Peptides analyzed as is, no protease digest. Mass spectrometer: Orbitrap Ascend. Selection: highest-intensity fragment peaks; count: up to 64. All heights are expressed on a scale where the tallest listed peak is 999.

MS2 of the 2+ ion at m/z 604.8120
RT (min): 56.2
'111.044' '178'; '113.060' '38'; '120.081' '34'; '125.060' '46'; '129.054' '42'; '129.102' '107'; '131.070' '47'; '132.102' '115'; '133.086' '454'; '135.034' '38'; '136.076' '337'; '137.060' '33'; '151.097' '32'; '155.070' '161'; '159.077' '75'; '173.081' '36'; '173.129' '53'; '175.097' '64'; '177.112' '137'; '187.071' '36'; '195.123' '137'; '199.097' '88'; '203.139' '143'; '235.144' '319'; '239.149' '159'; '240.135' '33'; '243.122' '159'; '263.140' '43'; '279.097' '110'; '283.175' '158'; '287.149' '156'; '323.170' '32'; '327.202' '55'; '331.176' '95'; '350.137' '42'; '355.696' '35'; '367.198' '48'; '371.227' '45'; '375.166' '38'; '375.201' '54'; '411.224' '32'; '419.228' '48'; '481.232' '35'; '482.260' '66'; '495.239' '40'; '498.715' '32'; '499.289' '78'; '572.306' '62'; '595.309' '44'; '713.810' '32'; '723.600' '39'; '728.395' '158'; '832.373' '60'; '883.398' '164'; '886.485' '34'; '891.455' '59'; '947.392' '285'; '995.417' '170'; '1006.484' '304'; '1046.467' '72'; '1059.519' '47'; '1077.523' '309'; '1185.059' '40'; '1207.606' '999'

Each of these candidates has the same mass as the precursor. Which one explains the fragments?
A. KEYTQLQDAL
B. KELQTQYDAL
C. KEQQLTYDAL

The answer is B.

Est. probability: 0.99
Matched peaks:
132.10,y1
203.14,y2
481.23,y4
371.23,b3
499.29,b4
728.40,b6
891.46,b7
1006.48,b8
1077.52,b9
240.14,b2-H2O
482.26,b4-NH3
355.70,b6-H2O++
1059.52,b9-H2O
350.14,internal YDA
136.08,imm Y